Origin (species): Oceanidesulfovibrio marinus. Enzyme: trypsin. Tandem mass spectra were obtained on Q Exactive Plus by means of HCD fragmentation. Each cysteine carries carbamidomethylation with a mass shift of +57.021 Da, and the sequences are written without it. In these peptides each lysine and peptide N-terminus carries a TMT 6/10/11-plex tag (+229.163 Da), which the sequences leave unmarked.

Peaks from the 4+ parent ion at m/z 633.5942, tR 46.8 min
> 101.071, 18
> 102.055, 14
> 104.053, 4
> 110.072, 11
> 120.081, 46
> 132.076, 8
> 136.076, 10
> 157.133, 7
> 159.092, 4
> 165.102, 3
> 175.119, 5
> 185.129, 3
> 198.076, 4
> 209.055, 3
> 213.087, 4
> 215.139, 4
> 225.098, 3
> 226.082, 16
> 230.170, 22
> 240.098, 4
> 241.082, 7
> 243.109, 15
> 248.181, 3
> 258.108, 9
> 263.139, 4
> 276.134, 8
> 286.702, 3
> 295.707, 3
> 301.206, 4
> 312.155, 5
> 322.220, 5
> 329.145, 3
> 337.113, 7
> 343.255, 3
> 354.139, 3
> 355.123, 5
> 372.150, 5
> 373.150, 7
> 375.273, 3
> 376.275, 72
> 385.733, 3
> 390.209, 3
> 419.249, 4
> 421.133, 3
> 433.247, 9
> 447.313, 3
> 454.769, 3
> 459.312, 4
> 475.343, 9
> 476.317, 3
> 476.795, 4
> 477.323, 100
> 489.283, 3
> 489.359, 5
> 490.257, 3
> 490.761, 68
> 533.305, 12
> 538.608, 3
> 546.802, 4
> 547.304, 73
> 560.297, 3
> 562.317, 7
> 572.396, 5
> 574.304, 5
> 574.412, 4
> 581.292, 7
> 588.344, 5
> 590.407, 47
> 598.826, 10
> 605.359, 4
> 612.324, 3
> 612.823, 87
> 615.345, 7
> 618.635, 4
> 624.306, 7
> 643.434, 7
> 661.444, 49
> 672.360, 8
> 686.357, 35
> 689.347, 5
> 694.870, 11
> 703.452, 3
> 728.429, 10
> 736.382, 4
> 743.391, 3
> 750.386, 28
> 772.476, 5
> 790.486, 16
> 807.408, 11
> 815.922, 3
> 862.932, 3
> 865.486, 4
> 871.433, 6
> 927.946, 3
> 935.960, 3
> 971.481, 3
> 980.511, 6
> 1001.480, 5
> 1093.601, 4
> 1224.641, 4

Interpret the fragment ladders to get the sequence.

The precursor ion (m/z 633.5942, charge 4+) has a neutral mass of 2530.348 Da.

Reading the y ions from the C-terminus, with water plus a proton (19.018) as the start:
y1 376.275: +357.257 = K(+229.16)
y2 477.323: +101.048 = T
y3 590.407: +113.084 = L/I
y4 661.444: +71.037 = A
y5 790.486: +129.042 = E
Last y -> MH+ (whole peptide): 1740.87 = residues not identified by this step

Take a proton (1.007) as the start and read the b series from the N-terminus:
b1 301.206: +300.199 = A with the terminal +229.16
b3 615.345: +314.139 = a gap consistent with Q + W
b4 728.429: +113.084 = L/I
b5 865.486: +137.057 = H
b6 980.511: +115.025 = D
b7 1093.601: +113.090 = L/I
b8 1224.641: +131.040 = M

Joining the ladders at b 1224.641 and y 790.486: 517.24 = residues not identified by this step

These singly charged ions give only part of the sequence: A{314.139}LHDLM{517.24}EALTK. L = Leu or Ile.

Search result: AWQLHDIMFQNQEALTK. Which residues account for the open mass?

WQ weighs 314.138, for the gap of 314.139.
FQNQ weighs 517.228, for the gap of 517.24.
Its calculated mass is 2530.341 Da, and the precursor gives 2530.348.

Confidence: secure
Peaks accounted for: 101.071 (Q immonium), 102.055 (E immonium), 104.053 (M immonium), 110.072 (H immonium), 120.081 (F immonium), 157.133 (int(AL-CO)), 159.092 (W immonium), 185.129 (int(AL)), 215.139 (int(LT)), 230.170 (intact tag), 240.098 (int(QE-H2O)), 243.109 (int(QN)), 258.108 (int(QE)), 276.134 (int(FQ)), 286.702 (y3-H2O 2+), 295.707 (y3 2+), 301.206 (b1), 322.220 (y4-H2O 2+), 329.145 (int(QEA)), 354.139 (int(NQE-H2O)), 372.150 (int(NQE)), 376.275 (y1), 433.247 (b5 2+), 459.312 (y2-H2O), 477.323 (y2), 490.761 (b6 2+), 547.304 (b7 2+), 572.396 (y3-H2O), 590.407 (y3), 612.823 (b8 2+), 615.345 (b3), 643.434 (y4-H2O), 661.444 (y4), 686.357 (b9 2+), 728.429 (b4), 750.386 (b10 2+), 772.476 (y5-H2O), 790.486 (y5), 807.408 (b11 2+), 862.932 (b12-NH3 2+), 865.486 (b5), 871.433 (b12 2+), 935.960 (b13 2+), 971.481 (b14 2+), 980.511 (b6), 1093.601 (b7), 1224.641 (b8)